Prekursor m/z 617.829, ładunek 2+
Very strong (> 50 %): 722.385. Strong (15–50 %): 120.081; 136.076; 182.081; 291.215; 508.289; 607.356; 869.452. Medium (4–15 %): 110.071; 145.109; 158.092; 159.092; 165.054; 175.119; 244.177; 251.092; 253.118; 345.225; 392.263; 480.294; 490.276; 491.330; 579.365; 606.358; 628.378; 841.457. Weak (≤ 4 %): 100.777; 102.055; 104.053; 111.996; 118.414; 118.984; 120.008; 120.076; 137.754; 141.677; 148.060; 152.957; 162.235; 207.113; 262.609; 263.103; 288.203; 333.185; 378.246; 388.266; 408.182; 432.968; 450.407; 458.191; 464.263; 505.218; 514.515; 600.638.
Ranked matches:
  [+144.1021]-VTYVDFLAY | almost certain, 99%
PTMs: an iTRAQ 4-plex tag on the N-terminus
Monoisotopic mass: 1233.6403 Da
Bonds covered: 8 of 8
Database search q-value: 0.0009
Cleavage: one end was not made by the enzyme
Residues the ladder does not order: none
Fragment annotation:
imm F	120.081
imm Y	136.076
whole tag	145.109
y1	182.081
b1	244.177
y2	253.118
int. DF	263.103
b2	345.225
a3	480.294
b3-H2O	490.276
b3	508.289
a4	579.365
b4	607.356
b5	722.385
a6	841.457
b6	869.452

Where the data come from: Sample: Mus musculus. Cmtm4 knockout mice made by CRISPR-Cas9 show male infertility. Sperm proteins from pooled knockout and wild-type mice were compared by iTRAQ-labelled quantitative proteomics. Protease used: trypsin. The instrument used was Q Exactive.